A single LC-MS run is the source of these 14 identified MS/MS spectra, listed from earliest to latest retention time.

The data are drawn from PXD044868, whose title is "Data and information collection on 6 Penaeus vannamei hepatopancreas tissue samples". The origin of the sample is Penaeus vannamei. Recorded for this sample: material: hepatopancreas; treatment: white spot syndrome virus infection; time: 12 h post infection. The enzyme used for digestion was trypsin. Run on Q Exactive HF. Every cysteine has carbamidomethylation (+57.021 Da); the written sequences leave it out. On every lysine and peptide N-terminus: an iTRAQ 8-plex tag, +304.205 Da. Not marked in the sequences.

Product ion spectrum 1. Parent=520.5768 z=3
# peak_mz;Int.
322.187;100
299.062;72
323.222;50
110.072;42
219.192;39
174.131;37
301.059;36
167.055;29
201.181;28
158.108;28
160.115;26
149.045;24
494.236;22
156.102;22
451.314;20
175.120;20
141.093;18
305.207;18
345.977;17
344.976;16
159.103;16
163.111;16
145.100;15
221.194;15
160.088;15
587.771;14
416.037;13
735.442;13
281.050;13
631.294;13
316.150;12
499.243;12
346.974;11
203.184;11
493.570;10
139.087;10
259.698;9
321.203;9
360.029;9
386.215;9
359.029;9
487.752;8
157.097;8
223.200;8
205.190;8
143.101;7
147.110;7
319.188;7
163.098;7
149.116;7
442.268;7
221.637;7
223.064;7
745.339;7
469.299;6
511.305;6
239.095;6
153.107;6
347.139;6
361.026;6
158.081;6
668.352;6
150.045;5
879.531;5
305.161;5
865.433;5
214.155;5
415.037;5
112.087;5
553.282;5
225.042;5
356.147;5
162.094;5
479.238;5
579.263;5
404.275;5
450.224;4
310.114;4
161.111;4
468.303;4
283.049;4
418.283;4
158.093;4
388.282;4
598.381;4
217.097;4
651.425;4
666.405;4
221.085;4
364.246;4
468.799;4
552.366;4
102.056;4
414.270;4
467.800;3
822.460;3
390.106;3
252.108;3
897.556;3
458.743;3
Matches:
1. FSEM[+15.9949]NHGDFR, probability 98%
Formula: C60[13C]7H98N19[15N]O21S; Mass error: -3.6 ppm; Neutral mass: 1558.709 Da
Marked peaks: imm E 102.06 | imm H 110.07 | imm R-NH3 112.09 | y1-NH3 158.09 | y1 175.12 | y2-NH3 305.16 | y5^2 316.15 | y2 322.19 | y4 494.24 | precursor-CH4SO^3 499.24 | y5 631.29 | b3 668.35 | y6 745.34 | b5-CH4SO 865.43

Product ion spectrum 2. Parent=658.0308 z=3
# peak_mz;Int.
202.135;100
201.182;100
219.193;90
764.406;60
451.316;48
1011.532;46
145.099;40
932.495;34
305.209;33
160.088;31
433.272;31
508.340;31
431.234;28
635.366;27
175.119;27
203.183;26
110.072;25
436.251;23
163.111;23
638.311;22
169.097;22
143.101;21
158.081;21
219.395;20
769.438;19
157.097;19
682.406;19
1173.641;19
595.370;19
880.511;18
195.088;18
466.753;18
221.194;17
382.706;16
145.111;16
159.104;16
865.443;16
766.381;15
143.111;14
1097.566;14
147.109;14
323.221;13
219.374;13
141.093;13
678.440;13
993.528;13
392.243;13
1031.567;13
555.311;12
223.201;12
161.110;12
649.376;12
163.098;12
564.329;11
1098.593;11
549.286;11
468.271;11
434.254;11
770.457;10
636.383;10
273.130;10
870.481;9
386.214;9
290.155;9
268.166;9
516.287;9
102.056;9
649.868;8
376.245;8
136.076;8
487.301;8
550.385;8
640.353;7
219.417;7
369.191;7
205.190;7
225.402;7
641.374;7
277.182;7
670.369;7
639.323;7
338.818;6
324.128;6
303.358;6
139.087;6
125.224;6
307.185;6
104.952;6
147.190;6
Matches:
1. STAAEPAVATSSSGK, probability 99%
Formula: C69[13C]14H142N22[15N]2O30; Mass error: -1.4 ppm; From protein: Medium-chain specific acyl-CoA dehydrogenase, mitochondrial (C7M84_025422, A0A423TY88); Neutral mass: 1971.071 Da
Marked peaks: imm E 102.06 | b1 392.24 | y1 451.32 | y2 508.34 | b3 564.33 | y3 595.37 | b4 635.37 | y4 682.41 | b5 764.41 | y5 769.44 | y6 870.48 | b7 932.50 | b8 1031.57

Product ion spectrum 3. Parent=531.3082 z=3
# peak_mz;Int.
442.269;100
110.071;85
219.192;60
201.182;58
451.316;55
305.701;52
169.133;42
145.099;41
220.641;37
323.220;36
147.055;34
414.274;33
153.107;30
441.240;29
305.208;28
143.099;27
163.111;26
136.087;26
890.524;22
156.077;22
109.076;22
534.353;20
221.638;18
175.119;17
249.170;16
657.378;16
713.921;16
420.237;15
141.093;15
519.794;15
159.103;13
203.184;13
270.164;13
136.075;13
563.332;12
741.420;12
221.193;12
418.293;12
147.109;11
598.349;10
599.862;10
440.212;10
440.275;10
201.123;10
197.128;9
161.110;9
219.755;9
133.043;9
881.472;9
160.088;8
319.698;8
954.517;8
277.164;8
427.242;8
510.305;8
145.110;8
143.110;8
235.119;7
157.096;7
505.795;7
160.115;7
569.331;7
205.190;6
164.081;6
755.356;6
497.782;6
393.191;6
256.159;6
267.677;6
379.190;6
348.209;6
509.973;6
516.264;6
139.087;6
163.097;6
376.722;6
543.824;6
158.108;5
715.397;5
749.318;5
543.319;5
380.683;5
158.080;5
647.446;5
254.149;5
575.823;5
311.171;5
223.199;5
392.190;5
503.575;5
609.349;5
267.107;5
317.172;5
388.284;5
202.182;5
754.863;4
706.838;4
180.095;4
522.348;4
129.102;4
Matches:
1. HPVGGELM[+15.9949]K, probability 99%
Formula: C56[13C]14H118N18[15N]2O19S; Mass error: +0.9 ppm; From protein: Asparagine--tRNA ligase, cytoplasmic (C7M84_014166, A0A423SUA7); Neutral mass: 1590.903 Da
Marked peaks: imm H 110.07 | b1^2 221.64 | PVG internal 254.15 | b2^2 270.16 | cleaved tag 305.21 | PVGG internal 311.17 | b3^2 319.70 | b4^2 348.21 | b5^2 376.72 | a1 414.27 | PVGGE internal 440.21 | b6^2 441.24 | b1 442.27 | y1 451.32 | b7^2 497.78 | precursor-CH4SO^3 509.97 | precursor-CH4SO^3+i 510.31 | y2-CH4SO 534.35 | y8-CH4SO^2 543.82 | y8^2 575.82 | y2 598.35 | b6 881.47 | y6-CH4SO 890.52 | y6 954.52

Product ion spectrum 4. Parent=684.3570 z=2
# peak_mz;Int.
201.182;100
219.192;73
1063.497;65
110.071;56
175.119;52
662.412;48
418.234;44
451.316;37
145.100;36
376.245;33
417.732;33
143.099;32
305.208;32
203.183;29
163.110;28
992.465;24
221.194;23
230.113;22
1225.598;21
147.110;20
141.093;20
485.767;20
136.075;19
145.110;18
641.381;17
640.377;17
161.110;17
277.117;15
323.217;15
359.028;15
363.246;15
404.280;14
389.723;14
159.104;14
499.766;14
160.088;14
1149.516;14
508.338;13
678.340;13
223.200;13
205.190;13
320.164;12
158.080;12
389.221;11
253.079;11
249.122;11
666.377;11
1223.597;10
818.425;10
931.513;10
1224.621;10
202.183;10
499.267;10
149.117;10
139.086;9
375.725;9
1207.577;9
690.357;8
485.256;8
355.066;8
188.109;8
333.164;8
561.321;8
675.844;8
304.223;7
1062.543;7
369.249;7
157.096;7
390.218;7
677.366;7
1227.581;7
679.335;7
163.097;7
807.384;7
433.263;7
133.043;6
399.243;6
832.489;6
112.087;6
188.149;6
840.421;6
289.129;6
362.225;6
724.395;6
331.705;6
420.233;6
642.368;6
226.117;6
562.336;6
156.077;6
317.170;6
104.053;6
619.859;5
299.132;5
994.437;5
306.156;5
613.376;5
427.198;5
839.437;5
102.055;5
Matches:
1. AGQEQLMMR, probability 90%
Formula: C49[13C]7H98N17[15N]O17S2; Mass error: -0.7 ppm; Neutral mass: 1366.699 Da
Marked peaks: imm E 102.06 | imm M 104.05 | imm R-NH3 112.09 | y1 175.12 | y2-NH3 289.13 | cleaved tag 305.21 | y2 306.16 | b1 376.25 | b2 433.26 | b3 561.32 | precursor-NH3^2 675.84 | y5 678.34 | b4 690.36 | y6 807.38 | b5 818.43 | b6 931.51 | y8 992.47 | b7 1062.54

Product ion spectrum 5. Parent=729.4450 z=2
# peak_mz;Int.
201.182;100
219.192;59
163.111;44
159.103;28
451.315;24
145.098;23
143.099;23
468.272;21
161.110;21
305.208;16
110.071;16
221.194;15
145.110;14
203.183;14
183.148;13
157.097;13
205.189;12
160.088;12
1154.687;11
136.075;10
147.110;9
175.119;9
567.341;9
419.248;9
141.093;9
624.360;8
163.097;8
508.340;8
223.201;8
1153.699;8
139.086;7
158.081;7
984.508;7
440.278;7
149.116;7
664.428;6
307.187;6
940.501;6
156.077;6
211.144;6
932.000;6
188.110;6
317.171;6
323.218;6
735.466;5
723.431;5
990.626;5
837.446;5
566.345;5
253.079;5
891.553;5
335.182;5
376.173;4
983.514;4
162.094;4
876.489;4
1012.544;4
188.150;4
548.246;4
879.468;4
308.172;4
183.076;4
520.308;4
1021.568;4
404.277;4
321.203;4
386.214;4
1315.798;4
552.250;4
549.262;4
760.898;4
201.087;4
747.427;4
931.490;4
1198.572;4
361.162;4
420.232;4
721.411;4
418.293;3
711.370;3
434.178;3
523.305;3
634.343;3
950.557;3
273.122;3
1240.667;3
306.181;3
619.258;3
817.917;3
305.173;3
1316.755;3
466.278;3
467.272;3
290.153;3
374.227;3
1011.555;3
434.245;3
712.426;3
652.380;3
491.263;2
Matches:
1. YVGVAGVGK, probability 90%
Formula: C53[13C]14H112N16[15N]2O17; Mass error: -7.5 ppm; From protein: Protein kinase C (A0A346T655); Neutral mass: 1456.875 Da
Marked peaks: imm Y 136.08 | a1 440.28 | y1 451.32 | b1 468.27 | y2 508.34 | b2 567.34 | b3 624.36 | y4 664.43 | b4 723.43 | y5 735.47 | y7 891.55 | b7 950.56 | y8 990.63

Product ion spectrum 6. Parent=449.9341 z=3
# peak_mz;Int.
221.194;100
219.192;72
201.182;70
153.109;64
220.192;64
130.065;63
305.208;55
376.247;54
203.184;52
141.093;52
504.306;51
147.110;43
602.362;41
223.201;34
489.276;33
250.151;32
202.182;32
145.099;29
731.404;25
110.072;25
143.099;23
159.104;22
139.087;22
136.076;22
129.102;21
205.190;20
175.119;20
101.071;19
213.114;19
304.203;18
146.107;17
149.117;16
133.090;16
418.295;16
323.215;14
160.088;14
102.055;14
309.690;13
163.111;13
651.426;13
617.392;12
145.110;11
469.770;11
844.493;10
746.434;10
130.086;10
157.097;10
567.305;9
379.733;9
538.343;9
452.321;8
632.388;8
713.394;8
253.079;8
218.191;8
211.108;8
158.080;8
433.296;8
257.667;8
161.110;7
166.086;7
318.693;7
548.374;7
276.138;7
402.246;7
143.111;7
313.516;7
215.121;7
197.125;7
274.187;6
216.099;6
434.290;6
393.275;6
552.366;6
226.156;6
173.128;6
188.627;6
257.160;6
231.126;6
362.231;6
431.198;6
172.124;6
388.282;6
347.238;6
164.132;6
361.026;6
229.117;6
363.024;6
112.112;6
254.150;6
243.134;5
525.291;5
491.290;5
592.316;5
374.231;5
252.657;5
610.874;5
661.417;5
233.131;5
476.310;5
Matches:
1. AQLELSQVR, probability 99%
Formula: C51[13C]7H102N17[15N]O18; Mass error: -1.5 ppm; Neutral mass: 1346.780 Da
Marked peaks: imm Q 101.07 | imm E 102.06 | y1 175.12 | y2-NH3 257.16 | y2 274.19 | b1 376.25 | y3 402.25 | a2 476.31 | y4 489.28 | b2 504.31 | y5 602.36 | b3 617.39 | y6-H2O 713.39 | y6 731.40 | b4 746.43 | y7 844.49

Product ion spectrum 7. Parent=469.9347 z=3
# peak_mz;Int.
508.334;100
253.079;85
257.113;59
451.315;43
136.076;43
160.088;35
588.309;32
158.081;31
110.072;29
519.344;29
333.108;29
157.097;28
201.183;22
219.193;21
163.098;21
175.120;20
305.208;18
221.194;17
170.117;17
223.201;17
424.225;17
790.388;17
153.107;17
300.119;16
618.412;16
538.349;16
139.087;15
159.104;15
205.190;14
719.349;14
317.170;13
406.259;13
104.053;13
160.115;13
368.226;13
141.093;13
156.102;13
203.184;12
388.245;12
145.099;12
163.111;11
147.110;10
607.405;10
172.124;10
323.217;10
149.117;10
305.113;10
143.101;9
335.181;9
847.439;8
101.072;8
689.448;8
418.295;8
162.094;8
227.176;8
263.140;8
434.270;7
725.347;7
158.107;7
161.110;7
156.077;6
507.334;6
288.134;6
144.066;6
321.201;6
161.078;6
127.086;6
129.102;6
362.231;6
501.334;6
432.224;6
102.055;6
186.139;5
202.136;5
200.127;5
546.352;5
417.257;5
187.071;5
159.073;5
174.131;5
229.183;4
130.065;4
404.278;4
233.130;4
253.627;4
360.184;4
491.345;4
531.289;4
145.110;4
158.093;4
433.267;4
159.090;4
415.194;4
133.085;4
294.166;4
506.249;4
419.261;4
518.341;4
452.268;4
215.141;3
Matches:
1. TLVAMGVQER, probability 90%
Formula: C53[13C]7H106N17[15N]O18S; Mass error: -2.5 ppm; From protein: Ectonucleoside triphosphate diphosphohydrolase 5 (C7M84_002831, A0A3R7MBT3); Neutral mass: 1406.782 Da
Marked peaks: imm Q 101.07 | imm E 102.06 | imm M 104.05 | y1-NH3 158.09 | y1 175.12 | b1 406.26 | y3-NH3 415.19 | y3 432.22 | a2 491.35 | b2-H2O 501.33 | b2 519.34 | y4 531.29 | y5 588.31 | b3 618.41 | b4 689.45 | y6 719.35 | y7 790.39

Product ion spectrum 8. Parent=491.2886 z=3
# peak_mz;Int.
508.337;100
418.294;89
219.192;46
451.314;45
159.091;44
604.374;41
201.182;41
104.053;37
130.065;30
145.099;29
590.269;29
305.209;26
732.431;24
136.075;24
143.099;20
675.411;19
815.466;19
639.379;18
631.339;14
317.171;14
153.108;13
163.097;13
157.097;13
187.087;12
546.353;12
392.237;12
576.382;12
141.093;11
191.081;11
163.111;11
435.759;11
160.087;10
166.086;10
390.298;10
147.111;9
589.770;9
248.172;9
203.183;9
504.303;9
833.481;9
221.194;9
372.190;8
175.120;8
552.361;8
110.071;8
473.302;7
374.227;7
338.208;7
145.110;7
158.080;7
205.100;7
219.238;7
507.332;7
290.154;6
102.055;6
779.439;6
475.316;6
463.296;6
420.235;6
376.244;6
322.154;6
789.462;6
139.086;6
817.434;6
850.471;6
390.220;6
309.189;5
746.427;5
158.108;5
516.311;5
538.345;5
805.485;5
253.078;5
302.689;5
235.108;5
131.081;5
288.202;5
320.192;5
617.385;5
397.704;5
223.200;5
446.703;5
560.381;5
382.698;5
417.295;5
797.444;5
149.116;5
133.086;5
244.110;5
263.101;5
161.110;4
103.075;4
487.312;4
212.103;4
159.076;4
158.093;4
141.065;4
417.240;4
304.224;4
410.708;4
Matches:
1. LWAGTMGK, probability 99%
Formula: C53[13C]14H110N16[15N]2O16S; Mass error: -2.6 ppm; From protein: SMP-30/Gluconolactonase/LRE-like region domain-containing protein (C7M84_021159, A0A423SA47); Neutral mass: 1470.844 Da
Marked peaks: imm M 104.05 | imm W 159.09 | cleaved tag 305.21 | y3^2 320.19 | y5-H2O^2 390.22 | a1 390.30 | b1 418.29 | y1 451.31 | y2 508.34 | a2 576.38 | b2 604.37 | y3 639.38 | b3 675.41 | b4 732.43 | y5-H2O 779.44 | y5 797.44 | a5 805.49 | b5-H2O 815.47 | b5 833.48 | y6-H2O 850.47

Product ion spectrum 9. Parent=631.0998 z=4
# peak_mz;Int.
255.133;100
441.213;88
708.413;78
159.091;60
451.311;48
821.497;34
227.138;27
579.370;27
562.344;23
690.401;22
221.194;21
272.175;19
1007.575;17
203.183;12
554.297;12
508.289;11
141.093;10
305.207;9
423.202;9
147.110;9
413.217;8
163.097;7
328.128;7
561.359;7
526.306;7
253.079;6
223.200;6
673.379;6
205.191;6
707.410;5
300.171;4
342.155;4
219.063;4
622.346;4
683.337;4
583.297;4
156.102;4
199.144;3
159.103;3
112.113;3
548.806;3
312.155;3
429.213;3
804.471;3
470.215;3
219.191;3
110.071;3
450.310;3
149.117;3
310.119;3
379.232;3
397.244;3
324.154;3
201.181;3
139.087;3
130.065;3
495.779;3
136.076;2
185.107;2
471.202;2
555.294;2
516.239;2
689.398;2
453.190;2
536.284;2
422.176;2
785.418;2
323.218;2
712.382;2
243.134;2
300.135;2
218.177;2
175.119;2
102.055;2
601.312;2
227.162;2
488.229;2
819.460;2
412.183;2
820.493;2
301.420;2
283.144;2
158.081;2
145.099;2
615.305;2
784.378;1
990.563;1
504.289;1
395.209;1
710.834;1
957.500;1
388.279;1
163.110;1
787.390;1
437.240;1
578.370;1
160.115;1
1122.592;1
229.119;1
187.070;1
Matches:
1. DEDKFPTPVVGLVDEPR, probability 90%
Formula: C99[13C]14H181N27[15N]2O35; Mass error: +0.6 ppm; From protein: KASH domain-containing protein (C7M84_000350, A0A423TWS3); Neutral mass: 2520.370 Da
Marked peaks: imm E 102.06 | y1 175.12 | y2 272.18 | y4 516.24 | b4^2 548.81 | y5 615.31 | b5^2 622.35 | b7-H2O^2 712.38 | y7 785.42 | b9^2 819.46

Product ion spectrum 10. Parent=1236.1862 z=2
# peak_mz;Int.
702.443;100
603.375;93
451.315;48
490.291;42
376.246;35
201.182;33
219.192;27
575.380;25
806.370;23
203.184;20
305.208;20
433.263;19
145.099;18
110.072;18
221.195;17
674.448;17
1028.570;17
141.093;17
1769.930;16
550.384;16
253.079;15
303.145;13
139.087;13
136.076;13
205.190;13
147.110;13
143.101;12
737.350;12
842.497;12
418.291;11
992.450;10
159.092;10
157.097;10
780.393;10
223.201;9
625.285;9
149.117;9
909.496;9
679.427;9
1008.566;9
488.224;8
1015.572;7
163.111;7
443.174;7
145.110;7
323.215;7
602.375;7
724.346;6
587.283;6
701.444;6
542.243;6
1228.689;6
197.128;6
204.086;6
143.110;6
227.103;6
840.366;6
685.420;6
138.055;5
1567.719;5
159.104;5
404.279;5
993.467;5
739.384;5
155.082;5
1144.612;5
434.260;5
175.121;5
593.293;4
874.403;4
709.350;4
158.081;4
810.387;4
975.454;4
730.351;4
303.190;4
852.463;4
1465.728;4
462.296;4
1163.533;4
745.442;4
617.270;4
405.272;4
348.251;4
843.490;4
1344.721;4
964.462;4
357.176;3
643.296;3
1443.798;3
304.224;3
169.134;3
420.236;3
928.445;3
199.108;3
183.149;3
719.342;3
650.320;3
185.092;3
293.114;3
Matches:
1. ANLVPTDEVTVWYEVK, probability 99%
Formula: C100[13C]14H179N25[15N]2O33; Mass error: +0.4 ppm; Neutral mass: 2470.358 Da
Marked peaks: imm Y 136.08 | imm W 159.09 | VP-CO internal 169.13 | VP internal 197.13 | PT internal 199.11 | YE internal 293.11 | a1 348.25 | b1 376.25 | PTDE internal 443.17 | y1 451.32 | a2 462.30 | b2 490.29 | PTDEV internal 542.24 | y2 550.38 | a3 575.38 | b3 603.38 | PTDEVT internal 643.30 | a4 674.45 | y3 679.43 | b4-NH3 685.42 | b4 702.44 | y4 842.50 | b7 1015.57 | y5 1028.57 | b8 1144.61 | y7 1228.69 | b10 1344.72 | b11 1443.80 | y12 1769.93

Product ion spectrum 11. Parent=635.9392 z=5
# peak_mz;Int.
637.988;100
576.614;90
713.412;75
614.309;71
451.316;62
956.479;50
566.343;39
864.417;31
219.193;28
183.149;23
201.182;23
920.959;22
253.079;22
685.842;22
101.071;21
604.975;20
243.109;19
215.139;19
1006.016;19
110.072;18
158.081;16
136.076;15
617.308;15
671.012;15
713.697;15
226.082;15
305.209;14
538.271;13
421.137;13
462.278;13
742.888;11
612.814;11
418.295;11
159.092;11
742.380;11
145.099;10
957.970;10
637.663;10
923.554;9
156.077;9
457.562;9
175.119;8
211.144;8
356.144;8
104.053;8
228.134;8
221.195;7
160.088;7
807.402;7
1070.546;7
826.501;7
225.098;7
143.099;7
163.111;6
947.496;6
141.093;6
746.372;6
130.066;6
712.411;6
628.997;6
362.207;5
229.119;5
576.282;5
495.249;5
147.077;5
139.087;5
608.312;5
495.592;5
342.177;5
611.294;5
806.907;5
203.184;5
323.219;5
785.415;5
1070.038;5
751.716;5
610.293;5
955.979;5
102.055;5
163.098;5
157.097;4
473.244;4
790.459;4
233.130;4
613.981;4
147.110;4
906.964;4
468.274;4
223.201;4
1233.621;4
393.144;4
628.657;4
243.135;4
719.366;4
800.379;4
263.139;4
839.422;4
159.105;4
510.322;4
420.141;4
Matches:
1. EREEAWQHIEDLAVQNPLFDK, probability 99%
Formula: C128[13C]14H219N37[15N]2O43; Mass error: +1.2 ppm; From protein: Serine/threonine protein phosphatase 2A regulatory subunit (C7M84_003906, A0A3R7P7A1); Neutral mass: 3174.660 Da
Marked peaks: imm Q 101.07 | imm E 102.06 | imm H 110.07 | imm W 159.09 | PL-CO internal 183.15 | PL internal 211.14 | IE-CO internal 215.14 | VQ internal 228.13 | DL internal 229.12 | QN internal 243.11 | IE internal 243.14 | VQN internal 342.18 | y1 451.32 | b8^3 457.56 | y5^2 462.28 | b9^3 495.25 | b10^3 538.27 | y2 566.34 | b11^3 576.61 | b7-H2O^2 608.31 | b12^3 614.31 | b7^2 617.31 | b13^3 637.99 | b14^3 671.01 | b8^2 685.84 | y3 713.41 | b15^3 713.70 | b9^2 742.38 | b9^2+i 742.89 | b16^3 751.72 | b10^2 806.91 | b10^2+i 807.40 | y4 826.50 | b11^2 864.42 | b12^2 920.96 | y5 923.55 | b13^2 956.48 | b14^2 1006.02 | b15^2 1070.04 | b15^2+i 1070.55 | b7 1233.62

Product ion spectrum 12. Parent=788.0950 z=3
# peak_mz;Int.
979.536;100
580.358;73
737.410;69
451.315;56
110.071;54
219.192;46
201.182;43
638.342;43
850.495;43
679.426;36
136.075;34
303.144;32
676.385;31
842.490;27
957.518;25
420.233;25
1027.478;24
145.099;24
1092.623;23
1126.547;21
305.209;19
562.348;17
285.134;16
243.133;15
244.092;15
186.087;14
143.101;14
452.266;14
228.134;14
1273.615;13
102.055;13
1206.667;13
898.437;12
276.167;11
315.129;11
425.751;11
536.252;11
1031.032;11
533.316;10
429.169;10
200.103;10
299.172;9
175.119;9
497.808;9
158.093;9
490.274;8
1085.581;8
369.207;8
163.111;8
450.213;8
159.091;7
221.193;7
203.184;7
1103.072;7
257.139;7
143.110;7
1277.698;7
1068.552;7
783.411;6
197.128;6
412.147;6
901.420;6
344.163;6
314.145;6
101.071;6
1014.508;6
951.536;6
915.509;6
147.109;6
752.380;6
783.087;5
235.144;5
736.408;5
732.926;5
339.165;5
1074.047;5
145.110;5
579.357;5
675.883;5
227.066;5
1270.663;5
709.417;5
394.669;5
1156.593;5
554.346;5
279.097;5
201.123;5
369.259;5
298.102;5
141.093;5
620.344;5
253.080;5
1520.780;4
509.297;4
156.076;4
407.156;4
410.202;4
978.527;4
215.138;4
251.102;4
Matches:
1. FGEVLEINAQDYVEK, probability 99%
Formula: C93[13C]14H168N24[15N]2O33; Mass error: -1.9 ppm; From protein: Phosducin domain-containing protein (C7M84_022543, A0A423U6G3); Neutral mass: 2361.263 Da
Marked peaks: imm Q 101.07 | imm E 102.06 | imm Y 136.08 | NA-CO internal 158.09 | NA internal 186.09 | AQ internal 200.10 | LE-CO internal 215.14 | IN internal 228.13 | LE internal 243.13 | QD internal 244.09 | DY-CO internal 251.10 | DY internal 279.10 | INA internal 299.17 | cleaved tag 305.21 | NAQ internal 314.15 | AQD internal 315.13 | QDY internal 407.16 | NAQD internal 429.17 | y1 451.32 | b2 509.30 | y2-H2O 562.35 | y2 580.36 | b3 638.34 | y3 679.43 | a4 709.42 | b4 737.41 | y4 842.49 | b5 850.50 | a6 951.54 | y5 957.52 | b6 979.54 | y6-NH3 1068.55 | y6 1085.58 | b7 1092.62 | b8 1206.67 | y8 1270.66 | b9 1277.70 | b11 1520.78

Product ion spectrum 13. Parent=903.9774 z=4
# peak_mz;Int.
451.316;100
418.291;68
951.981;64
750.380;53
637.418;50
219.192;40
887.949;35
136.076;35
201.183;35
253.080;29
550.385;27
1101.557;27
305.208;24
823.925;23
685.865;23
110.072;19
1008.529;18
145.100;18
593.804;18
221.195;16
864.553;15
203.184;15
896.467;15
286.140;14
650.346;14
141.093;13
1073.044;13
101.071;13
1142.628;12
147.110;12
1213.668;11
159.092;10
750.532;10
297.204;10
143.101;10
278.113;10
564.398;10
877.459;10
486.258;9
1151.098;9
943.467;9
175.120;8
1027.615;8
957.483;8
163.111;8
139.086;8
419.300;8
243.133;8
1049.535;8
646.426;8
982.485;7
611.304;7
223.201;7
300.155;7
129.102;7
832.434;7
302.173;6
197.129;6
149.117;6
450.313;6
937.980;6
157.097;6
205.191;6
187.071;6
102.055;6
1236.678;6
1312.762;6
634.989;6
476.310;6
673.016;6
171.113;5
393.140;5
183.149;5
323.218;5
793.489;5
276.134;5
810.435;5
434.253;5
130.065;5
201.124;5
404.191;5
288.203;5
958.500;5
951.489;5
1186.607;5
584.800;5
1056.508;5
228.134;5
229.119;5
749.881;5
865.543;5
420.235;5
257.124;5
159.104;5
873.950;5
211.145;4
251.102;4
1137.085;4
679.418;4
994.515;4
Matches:
1. NETLDATHLAEFQQIEGVVADYNLSVK, probability 99%
Formula: C146[13C]14H254N40[15N]2O52; Mass error: -3.5 ppm; From protein: phenylalanine--tRNA ligase (C7M84_002365, A0A3R7N700); Neutral mass: 3611.880 Da
Marked peaks: imm Q 101.07 | imm E 102.06 | imm H 110.07 | GV-CO internal 129.10 | imm Y 136.08 | GV internal 157.10 | VA internal 171.11 | DA internal 187.07 | LS internal 201.12 | NL internal 228.13 | LD internal 229.12 | IE internal 243.13 | QQ internal 257.12 | FQ internal 276.13 | YN internal 278.11 | EGV internal 286.14 | LDA internal 300.16 | DYN internal 393.14 | FQQ internal 404.19 | y1 451.32 | y2 550.39 | b8-H2O^2 584.80 | b8^2 593.80 | y3 637.42 | b9^2 650.35 | b10^2 685.87 | b11^2 750.38 | b12^2 823.93 | y5 864.55 | b5 877.46 | b13^2 887.95 | b14-NH3^2 943.47 | b14^2 951.98 | b15^2 1008.53 | y6 1027.62 | b7 1049.54 | b16^2 1073.04 | b17^2 1101.56 | y7 1142.63 | b18^2 1151.10 | b8 1186.61 | y8 1213.67 | y9 1312.76

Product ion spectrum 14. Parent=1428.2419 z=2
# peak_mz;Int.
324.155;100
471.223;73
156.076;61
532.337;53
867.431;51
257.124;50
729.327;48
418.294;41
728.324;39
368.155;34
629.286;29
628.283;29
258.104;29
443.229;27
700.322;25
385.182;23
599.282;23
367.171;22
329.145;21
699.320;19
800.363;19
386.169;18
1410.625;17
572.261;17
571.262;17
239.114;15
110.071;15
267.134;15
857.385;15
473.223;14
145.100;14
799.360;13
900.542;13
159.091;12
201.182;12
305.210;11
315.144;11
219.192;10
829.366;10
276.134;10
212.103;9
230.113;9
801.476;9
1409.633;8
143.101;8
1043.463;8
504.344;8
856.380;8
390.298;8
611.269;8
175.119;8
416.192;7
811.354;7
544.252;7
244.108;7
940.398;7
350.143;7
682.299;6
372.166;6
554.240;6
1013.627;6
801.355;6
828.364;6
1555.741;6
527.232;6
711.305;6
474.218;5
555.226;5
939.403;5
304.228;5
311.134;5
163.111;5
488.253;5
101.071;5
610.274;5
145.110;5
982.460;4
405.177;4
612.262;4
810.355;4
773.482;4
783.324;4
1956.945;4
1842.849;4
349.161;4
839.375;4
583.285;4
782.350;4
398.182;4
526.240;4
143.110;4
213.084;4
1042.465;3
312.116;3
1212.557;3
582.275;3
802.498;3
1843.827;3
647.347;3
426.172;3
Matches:
1. LNPTAVLATDETLMVDGYGSASGIR, probability 90%
Formula: C116[13C]7H203N32[15N]O42S; Mass error: +0.1 ppm; From protein: Beta-1,3-glucan-binding protein (C7M84_009026, A0A3R7PI18); Neutral mass: 2854.469 Da
Marked peaks: y1 175.12 | cleaved tag 305.21 | a1 390.30 | b1 418.29 | a2 504.34 | b2 532.34 | y7 647.35 | a5 773.48 | b5 801.48 | y9 867.43 | b6 900.54 | y10 982.46 | b7 1013.63 | y12 1212.56 | y15 1555.74 | y18 1842.85